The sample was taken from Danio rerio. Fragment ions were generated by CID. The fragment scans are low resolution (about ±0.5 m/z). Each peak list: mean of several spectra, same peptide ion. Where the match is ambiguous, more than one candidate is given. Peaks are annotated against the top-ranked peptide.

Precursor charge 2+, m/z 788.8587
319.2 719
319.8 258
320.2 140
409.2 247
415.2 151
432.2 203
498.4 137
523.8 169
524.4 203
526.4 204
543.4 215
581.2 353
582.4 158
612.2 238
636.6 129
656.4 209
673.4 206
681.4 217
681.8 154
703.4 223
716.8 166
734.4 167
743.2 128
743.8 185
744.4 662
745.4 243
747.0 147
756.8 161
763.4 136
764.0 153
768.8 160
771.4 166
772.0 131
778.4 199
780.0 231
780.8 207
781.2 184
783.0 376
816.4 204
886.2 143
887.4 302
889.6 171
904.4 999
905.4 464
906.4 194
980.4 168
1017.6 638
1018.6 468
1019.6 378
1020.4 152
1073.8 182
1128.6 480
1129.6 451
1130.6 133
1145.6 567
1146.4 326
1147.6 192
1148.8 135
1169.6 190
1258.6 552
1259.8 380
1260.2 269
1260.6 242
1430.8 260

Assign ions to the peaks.
319.2 is b3; 409.2 is y3; 415.2 is b4-NH3; 432.2 is b4; 524.4 is y4; 543.4 is b5-NH3; 581.2 is y5; 656.4 is b6-NH3; 673.4 is b6; 703.4 is y11^2+; 744.4 is y6; 745.4 is y6 isotope; 780.0 is parent-H2O^2+; 816.4 is b7-NH3; 904.4 is y7; 905.4 is y7 isotope; 1017.6 is y8; 1018.6 is y8 isotope; 1145.6 is y9; 1146.4 is y9 isotope; 1258.6 is y10; 1430.8 is b12

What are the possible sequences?
NGFIQLC[+57.0215]YGDFDK
P(correct): 0.99
Lower-ranked matches: none

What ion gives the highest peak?
mz=904.4; ion=y7; description=the last 7 residues (CYGDFDK), charge 1+

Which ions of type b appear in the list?
b3, b4, b6 and b12.

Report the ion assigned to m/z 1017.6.
Peak at m/z 1017.6, assigned y8: the last 8 residues (LCYGDFDK), charge 1+.

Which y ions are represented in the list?
y3, y4, y5, y6, y7, y8, y9, y10 and y11.